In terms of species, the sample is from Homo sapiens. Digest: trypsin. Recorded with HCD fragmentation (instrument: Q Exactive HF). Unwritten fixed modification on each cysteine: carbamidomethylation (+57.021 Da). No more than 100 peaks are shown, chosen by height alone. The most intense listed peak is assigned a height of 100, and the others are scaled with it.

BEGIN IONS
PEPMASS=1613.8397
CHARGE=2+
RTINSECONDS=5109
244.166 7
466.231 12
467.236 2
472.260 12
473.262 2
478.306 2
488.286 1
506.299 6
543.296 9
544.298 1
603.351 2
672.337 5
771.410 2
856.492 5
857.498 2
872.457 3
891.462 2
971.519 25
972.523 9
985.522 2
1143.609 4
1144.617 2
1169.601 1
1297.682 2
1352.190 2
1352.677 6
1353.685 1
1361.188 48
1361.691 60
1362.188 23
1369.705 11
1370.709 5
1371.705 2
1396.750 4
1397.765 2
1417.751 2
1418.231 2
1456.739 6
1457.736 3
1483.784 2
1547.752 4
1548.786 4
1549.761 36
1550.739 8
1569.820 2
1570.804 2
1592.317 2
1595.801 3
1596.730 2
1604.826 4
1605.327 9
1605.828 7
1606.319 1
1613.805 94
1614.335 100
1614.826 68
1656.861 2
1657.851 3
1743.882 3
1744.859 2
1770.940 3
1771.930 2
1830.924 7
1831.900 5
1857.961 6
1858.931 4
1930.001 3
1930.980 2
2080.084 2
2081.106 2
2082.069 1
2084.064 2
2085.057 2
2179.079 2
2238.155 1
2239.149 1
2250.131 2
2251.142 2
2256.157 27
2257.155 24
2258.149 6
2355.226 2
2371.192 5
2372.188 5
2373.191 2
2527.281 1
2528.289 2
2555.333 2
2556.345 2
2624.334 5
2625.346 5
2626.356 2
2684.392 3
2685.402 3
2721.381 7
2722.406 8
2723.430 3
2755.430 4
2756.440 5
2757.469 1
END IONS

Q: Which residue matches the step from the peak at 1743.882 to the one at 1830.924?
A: For a gap of 87.042, the match is serine (S), with residue mass 87.032.

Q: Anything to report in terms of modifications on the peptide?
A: No.

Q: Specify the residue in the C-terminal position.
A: Lysine, i.e. K.

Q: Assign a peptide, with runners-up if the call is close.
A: KYTLPPGVDPTQVSSSLSPEGTLTVEAPMPK
Confidence: very strong, 99%

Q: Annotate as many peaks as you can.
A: 244.166 [y2 +PK], 472.260 [y4 +PM], 543.296 [y5 +A], 672.337 [y6 +E], 771.410 [y7 +V], 872.457 [y8 +T], 1143.609 [y11 +GTL], 1369.705 [y13 +PE], 1456.739 [y14 +S], 1569.820 [y15 +L], 1656.861 [y16 +S], 1743.882 [y17 +S], 1830.924 [y18 +S], 1930.001 [y19 +V], 2256.157 [y22 +PTQ], 2371.192 [y23 +D], 2527.281 [y25 +GV], 2624.334 [y26 +P], 2721.381 [y27 +P], 1361.188 [y27++], 1417.751 [y28++ +L], 1549.761 [y30++ +YT], 506.299 [b4], 603.351 [b5 +P], 856.492 [b8 +PGV], 971.519 [b9 +D], 1169.601 [b11 +PT], 1297.682 [b12 +Q], 1396.750 [b13 +V], 1483.784 [b14 +S], 1570.804 [b15 +S], 1657.851 [b16 +S], 1770.940 [b17 +L], 1857.961 [b18 +S], 2084.064 [b20 +PE], 2355.226 [b23 +GTL], 2555.333 [b25 +TV], 2684.392 [b26 +E], 2755.430 [b27 +A], 1352.677 [y13-NH3], 2238.155 [y22-H2O], 1352.190 [y27-H2O++], 488.286 [b4-H2O], 1418.231 [b28-NH3++], 478.306 [a4], 1604.826 [precursor-H2O++], 466.231 [internal-PPGVD], 467.236 [internal-PPGVD iso1], 473.262 [y4 iso1], 544.298 [y5 iso1], 857.498 [b8 iso1], 972.523 [b9 iso1], 1144.617 [y11 iso1], 1353.685 [y13-NH3 iso1], 1361.691 [y27++ iso1], 1362.188 [y27++ iso2], 1370.709 [y13 iso1], 1371.705 [y13 iso2], 1397.765 [b13 iso1], 1457.736 [y14 iso1], 1605.327 [precursor-H2O++ iso1], 1605.828 [precursor-H2O++ iso2], 1606.319 [precursor-H2O++ iso3], 1771.930 [b17 iso1], 2085.057 [b20 iso1], 2239.149 [y22-H2O iso1], 2257.155 [y22 iso1], 2258.149 [y22 iso2], 2372.188 [y23 iso1], 2373.191 [y23 iso2], 2528.289 [y25 iso1], 2556.345 [b25 iso1], 2625.346 [y26 iso1], 2626.356 [y26 iso2], 2685.402 [b26 iso1], 2722.406 [y27 iso1], 2723.430 [y27 iso2], 2756.440 [b27 iso1]

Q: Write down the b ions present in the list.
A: b4, b5, b8, b9, b11, b12, b13, b14, b15, b16, b17, b18, b20, b23, b25, b26 and b27.

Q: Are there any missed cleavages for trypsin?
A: 1 in total, after K1.

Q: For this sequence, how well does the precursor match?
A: m/z calculated: 1613.8312. Resulting error: +5.3 ppm.

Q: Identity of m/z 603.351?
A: The signal at m/z 603.351 corresponds to b5, namely the first 5 residues (KYTLP), charge 1+.